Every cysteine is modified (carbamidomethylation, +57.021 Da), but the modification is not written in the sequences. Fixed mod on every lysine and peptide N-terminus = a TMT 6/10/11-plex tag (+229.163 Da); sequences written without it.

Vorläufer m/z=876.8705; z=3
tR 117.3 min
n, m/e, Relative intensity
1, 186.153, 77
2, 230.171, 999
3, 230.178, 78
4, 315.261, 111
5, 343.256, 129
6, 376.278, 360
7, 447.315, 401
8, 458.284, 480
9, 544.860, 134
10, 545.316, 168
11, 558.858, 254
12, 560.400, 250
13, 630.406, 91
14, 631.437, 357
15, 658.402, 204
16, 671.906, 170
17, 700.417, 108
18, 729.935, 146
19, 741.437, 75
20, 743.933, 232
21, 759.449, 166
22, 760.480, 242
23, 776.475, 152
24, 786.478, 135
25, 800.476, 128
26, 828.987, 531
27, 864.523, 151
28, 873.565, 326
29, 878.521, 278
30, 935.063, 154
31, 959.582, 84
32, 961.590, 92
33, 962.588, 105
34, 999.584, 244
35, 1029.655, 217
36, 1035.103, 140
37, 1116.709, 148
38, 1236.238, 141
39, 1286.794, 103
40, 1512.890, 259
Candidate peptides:
1. LDSLTKPQ[Deamidated]GSLGVLEALAK, confident
Mods: deamidation on Q8 | Molecular formula: C110[13C]12H209N24[15N]3O35 | Calculated mass: 2627.5718 Da | Explained intensity: 85% | Order not fixed by the main ion series: P7-Q8
Annotation:
mz,ion
230.171,tag ion
828.987,b12 2+
458.284,b2
447.315,y2
376.278,y1
631.437,y4
873.565,y6
878.521,b13 2+
1512.890,y13
558.858,b6 2+
560.400,y3
999.584,b15 2+
760.480,y5
743.933,b10 2+
1029.655,y8
658.402,b4
671.906,b8 2+
545.316,b3
759.449,b5
935.063,b14 2+
1116.709,b6
1035.103,b16 2+
343.256,b1
800.476,b11 2+
315.261,a1
700.417,b9 2+
1286.794,y11
630.406,a4
741.437,b5-H2O

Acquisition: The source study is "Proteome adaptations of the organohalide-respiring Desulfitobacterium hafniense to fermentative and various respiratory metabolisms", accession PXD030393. The sample is from Desulfitobacterium hafniense DCB-2. Digested with trypsin. The peptide ions were fragmented by HCD; the mass spectrometer was Orbitrap Fusion Lumos.